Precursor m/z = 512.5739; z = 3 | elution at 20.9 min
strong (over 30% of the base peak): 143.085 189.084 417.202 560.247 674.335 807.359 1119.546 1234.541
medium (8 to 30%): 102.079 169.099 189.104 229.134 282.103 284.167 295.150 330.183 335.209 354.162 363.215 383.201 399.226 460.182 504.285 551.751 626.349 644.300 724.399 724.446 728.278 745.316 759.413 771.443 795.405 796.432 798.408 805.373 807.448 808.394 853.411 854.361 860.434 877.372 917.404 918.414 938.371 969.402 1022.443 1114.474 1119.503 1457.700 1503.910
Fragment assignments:
m/z 189.084: b2
m/z 284.167: b3-H2O
m/z 417.202: b4
m/z 551.751: y10-NH3 2+
m/z 560.247: y10 2+
m/z 644.300: y6
m/z 674.335: y12 2+
m/z 807.359: y7
m/z 917.404: y8-H2O
m/z 918.414: y8-NH3
m/z 1022.443: y9
m/z 1119.503: y10
m/z 1234.541: y11
Proposed sequence: STLDPSQYGDHTSK
Confidence: 90%
Could also be: nothing close
Molecular formula: C64H98N18O26 | Observed mass: 1534.700 Da

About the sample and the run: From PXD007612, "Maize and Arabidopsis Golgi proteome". Organisms in this study: Arabidopsis thaliana and Zea mays. Digestion: trypsin. The peptides were measured on TripleTOF 5600.